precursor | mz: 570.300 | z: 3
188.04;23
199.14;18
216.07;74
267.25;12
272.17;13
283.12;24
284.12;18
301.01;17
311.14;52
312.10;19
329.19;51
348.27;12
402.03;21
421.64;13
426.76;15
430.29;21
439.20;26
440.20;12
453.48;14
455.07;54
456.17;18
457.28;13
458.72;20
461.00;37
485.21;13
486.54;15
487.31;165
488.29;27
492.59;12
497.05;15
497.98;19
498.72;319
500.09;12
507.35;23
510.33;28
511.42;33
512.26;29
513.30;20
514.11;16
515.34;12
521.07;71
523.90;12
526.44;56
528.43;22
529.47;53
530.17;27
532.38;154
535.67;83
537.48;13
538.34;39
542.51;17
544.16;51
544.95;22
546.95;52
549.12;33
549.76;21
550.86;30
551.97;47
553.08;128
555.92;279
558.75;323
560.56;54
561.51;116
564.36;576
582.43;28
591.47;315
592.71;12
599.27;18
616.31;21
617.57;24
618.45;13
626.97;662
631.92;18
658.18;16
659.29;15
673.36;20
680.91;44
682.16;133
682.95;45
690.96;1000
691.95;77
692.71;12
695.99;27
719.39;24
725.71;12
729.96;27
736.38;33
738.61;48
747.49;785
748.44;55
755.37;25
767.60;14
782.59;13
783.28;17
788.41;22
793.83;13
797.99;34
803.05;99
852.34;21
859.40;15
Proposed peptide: NTLQAAHGNSVTSRPR (confidence 99%)
Mods: none
Chemical formula: C69H117N27O24
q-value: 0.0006
Neutral mass: 1707.878 Da
Order not shown by the fragments: G8-V11, T12-R16
Labelled peaks:
mz,ion
216.07,b2
329.19,b3
487.31,y9++
498.72,y14+++
532.38,y15+++
555.92,y10++
564.36,p-H2O+++
591.47,y11++
616.31,y5
626.97,y12++
682.16,y13-H2O++ or y13-NH3++
690.96,y13++
736.38,b7
747.49,y14++
797.99,y15++

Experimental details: Conditions of this sample: run type: standard; material: synthetic tryptic peptide pool. MS instrument: Orbitrap Fusion ETD | fragmentation: CID. Expect fragment mass errors of up to 0.5 m/z. Source: synthetic peptides.